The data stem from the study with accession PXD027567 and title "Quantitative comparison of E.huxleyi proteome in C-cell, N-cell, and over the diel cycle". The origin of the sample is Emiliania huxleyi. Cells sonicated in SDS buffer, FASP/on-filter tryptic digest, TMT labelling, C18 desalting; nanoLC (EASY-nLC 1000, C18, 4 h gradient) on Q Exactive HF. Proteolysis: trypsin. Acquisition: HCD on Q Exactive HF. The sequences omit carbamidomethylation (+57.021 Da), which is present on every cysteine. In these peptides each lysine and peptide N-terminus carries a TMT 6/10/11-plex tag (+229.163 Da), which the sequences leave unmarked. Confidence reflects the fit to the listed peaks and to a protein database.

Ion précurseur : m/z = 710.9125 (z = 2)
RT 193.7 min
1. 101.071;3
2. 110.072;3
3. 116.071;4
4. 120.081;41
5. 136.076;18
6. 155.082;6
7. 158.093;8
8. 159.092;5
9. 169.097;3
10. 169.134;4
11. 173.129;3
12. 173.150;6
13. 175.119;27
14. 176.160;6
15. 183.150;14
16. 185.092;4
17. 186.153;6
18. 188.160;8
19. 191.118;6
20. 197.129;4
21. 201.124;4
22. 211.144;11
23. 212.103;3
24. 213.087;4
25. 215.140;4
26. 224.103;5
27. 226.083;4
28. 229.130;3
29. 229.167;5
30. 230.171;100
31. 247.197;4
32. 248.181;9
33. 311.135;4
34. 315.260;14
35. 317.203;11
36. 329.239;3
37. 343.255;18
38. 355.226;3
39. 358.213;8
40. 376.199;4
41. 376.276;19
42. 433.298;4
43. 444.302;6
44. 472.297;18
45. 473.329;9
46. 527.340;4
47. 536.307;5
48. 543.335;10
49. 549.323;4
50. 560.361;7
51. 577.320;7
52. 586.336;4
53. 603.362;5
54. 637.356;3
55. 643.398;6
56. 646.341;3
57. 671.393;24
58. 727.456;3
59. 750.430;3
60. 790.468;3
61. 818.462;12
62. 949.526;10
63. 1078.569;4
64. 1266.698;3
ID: LEAQFPLFAR
Est. probability: 0.99
Modifications: only the fixed ones; Calculated mass: 1419.8077 Da; Explained intensity: 57%; Measured neutral mass: 1419.810 Da; Stretches of unproven order: P6-A9
Fragment ions:
- imm Q, 101.071
- imm F, 120.081
- y1-NH3, 158.093
- y1, 175.119
- y2-NH3, 229.130
- tag ion, 230.171
- a1, 315.260
- b1, 343.255
- int(FPL), 358.213
- y3-NH3, 376.199
- a2, 444.302
- b2, 472.297
- b3, 543.335
- y5-NH3, 586.336
- y5, 603.362
- a4, 643.398
- b4, 671.393
- y6, 750.430
- a5, 790.468
- b5, 818.462
- y8, 949.526
- y9, 1078.569